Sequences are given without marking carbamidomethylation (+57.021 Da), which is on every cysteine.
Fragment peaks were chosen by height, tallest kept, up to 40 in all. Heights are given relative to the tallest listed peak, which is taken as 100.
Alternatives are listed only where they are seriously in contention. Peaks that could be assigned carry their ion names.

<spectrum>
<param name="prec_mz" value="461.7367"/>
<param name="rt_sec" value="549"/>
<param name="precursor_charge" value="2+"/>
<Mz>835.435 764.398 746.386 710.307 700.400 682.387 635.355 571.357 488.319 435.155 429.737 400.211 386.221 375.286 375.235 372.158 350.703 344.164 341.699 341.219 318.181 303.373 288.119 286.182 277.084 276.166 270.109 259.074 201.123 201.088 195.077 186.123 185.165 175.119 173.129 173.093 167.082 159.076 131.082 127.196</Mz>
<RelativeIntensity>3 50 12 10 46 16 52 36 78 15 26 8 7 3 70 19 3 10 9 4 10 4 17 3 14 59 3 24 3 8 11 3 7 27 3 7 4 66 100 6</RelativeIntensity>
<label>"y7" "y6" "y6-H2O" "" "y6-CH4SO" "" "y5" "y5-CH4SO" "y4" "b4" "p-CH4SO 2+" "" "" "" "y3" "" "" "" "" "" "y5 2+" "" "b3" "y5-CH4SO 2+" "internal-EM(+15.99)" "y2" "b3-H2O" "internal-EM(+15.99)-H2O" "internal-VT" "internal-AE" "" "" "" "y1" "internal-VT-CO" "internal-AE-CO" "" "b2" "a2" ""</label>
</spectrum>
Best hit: SAEM(+15.99)IVTR - 99%
Mods: oxidation on M4
Calculated mass: 921.4590 Da
Matched intensity: 85%
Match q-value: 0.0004
Neutral mass: 921.459 Da
Peptide ends: one end was not made by the enzyme
Stretches of unproven order: none

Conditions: Enzyme: trypsin. Which fragmentation method? HCD.